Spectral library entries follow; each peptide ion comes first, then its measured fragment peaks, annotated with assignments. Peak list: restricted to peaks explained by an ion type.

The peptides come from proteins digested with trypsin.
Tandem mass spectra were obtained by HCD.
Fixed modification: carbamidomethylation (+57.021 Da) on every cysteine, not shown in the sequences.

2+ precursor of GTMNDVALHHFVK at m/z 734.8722
147.112 <0.291>(y1) 230.075 <0.199>(int(ND))
272.106 <0.244>(b3-H2O) 275.126 <0.249>(int(HH))
285.133 <0.278>(int(HF)) 393.248 <0.238>(y3)
400.179 <0.257>(int(NDVA)) 530.311 <1.000>(y4)
667.365 <0.509>(y5) 726.360 <0.299>(prec-NH3^2)
780.448 <0.396>(y6) 851.489 <0.892>(y7)
950.563 <0.463>(y8) 1065.570 <0.392>(y9)
1310.680 <0.306>(y11)
Probability correct: 0.99

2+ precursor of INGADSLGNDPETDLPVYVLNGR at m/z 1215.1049
172.073 <0.030>(int(NG)) 175.119 <0.038>(y1)
211.144 <0.031>(int(LP)) 228.136 <0.046>(b2)
232.140 <0.124>(y2) 285.156 <0.062>(b3)
346.183 <0.162>(y3) 358.136 <0.068>(int(NGAD))
443.176 <0.056>(int(DPET)) 454.193 <0.049>(b5-NH3)
459.267 <0.400>(y4) 540.243 <0.053>(b6-H2O)
558.336 <0.224>(y5) 643.339 <0.041>(a7)
671.337 <0.042>(b7) 721.398 <0.213>(y6)
917.521 <0.698>(y8) 957.437 <0.117>(b10)
1030.608 <0.304>(y9) 1145.637 <0.174>(y10)
1246.684 <0.128>(y11) 1455.751 <0.061>(y13-NH3)
1472.771 <1.000>(y13) 1587.801 <0.127>(y14)
1758.856 <0.329>(y16)
Probability correct: 0.99

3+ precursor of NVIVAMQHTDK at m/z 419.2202
143.118 <0.077>(int(VA-CO)) 147.112 <0.092>(y1)
171.113 <0.069>(int(VA)) 175.090 <0.060>(int(AM-CO))
185.165 <0.538>(int(VI-CO)) 186.123 <1.000>(a2)
203.085 <0.030>(int(AM)) 213.159 <0.226>(int(VI))
214.118 <0.224>(b2) 221.103 <0.065>(int(HT-H2O))
239.113 <0.057>(int(HT)) 262.139 <0.061>(y2)
266.124 <0.030>(int(QH)) 284.196 <0.050>(int(IVA))
327.202 <0.035>(b3) 331.145 <0.018>(int(AMQ))
354.140 <0.070>(int(HTD)) 363.188 <0.120>(y3)
367.172 <0.016>(int(QHT)) 380.175 <0.114>(y6^2)
397.164 <0.017>(int(MQH)) 415.694 <0.215>(y7^2)
465.229 <0.153>(y8^2) 468.202 <0.043>(int(AMQH))
482.237 <0.092>(y4-H2O) 500.246 <0.224>(y4)
610.295 <0.070>(y5-H2O) 611.279 <0.119>(y5-NH3)
628.303 <0.137>(y5) 741.336 <0.034>(y6-H2O)
759.344 <0.289>(y6) 812.373 <0.080>(y7-H2O)
830.380 <0.708>(y7) 929.451 <0.153>(y8)
Probability correct: 0.99